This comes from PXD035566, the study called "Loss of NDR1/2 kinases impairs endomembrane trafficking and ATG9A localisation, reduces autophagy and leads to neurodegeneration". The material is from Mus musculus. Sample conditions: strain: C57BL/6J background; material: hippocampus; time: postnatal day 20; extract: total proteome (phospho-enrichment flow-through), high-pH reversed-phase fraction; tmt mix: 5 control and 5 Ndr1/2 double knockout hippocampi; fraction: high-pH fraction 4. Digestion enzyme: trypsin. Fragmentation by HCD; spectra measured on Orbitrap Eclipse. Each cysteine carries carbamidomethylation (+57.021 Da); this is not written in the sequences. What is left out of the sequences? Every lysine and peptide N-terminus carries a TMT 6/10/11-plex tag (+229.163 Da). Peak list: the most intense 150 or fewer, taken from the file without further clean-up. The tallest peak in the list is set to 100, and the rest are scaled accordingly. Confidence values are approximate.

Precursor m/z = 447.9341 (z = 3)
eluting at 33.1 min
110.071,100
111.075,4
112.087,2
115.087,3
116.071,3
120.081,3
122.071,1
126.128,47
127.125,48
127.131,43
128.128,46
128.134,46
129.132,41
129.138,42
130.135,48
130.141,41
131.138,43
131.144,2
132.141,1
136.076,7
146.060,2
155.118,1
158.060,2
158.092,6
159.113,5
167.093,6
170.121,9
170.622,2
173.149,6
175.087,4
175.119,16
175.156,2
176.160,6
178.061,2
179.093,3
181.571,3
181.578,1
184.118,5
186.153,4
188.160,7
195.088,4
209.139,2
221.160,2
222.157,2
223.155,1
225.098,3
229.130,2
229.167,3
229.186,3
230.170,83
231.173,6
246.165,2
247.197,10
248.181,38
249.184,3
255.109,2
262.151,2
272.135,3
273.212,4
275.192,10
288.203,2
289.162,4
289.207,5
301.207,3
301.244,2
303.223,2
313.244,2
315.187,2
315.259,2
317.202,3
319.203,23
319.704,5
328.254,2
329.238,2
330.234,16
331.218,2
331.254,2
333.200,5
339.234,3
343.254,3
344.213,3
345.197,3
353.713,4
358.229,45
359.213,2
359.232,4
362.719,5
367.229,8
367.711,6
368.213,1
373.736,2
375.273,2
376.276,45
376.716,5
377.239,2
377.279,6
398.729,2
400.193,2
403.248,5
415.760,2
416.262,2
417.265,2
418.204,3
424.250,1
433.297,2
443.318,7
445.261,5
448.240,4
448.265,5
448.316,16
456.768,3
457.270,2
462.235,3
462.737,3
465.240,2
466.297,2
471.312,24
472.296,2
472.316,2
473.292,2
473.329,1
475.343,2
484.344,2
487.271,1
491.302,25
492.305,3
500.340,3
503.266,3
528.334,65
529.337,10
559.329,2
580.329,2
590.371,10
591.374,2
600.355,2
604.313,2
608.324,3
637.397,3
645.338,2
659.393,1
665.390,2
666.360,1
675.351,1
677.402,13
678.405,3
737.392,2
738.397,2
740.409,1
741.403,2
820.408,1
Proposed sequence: QLGHSVDK - 99%
Modifications: only the fixed ones
Molecular formula: C53[13C]8H102N14[15N]2O17
Calculated mass: 1340.7818 Da
Mass error: -1.0 ppm
Explained intensity: 71%
Cleavages seen: 7 of 7
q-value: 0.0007
Observed mass: 1340.780 Da
Marked peaks: [(110.071, "imm(H)"), (111.075, "imm(H) M+1"), (126.128, "reporter ion"), (127.125, "reporter ion"), (127.131, "reporter ion"), (128.128, "reporter ion"), (128.134, "reporter ion"), (129.132, "reporter ion"), (129.138, "reporter ion"), (130.135, "reporter ion"), (130.141, "reporter ion"), (131.138, "reporter ion"), (131.144, "reporter ion"), (132.141, "reporter ion M+1"), (167.093, "internal GH-CO"), (195.088, "internal GH"), (225.098, "internal HS"), (230.170, "intact tag"), (231.173, "intact tag M+1"), (330.234, "a1"), (333.200, "b4++"), (358.229, "b1"), (359.232, "b1 M+1"), (367.711, "b5-H2O++"), (368.213, "b5-H2O++ M+1"), (376.276, "y1"), (376.716, "b5++"), (377.279, "y1 M+1"), (398.729, "y5-H2O++"), (443.318, "a2"), (471.312, "b2"), (472.316, "b2 M+1"), (473.292, "y2-H2O"), (491.302, "y2"), (492.305, "y2 M+1"), (500.340, "a3"), (528.334, "b3"), (529.337, "b3 M+1"), (590.371, "y3"), (591.374, "y3 M+1"), (637.397, "a4"), (659.393, "y4-H2O"), (665.390, "b4"), (677.402, "y4"), (678.405, "y4 M+1")]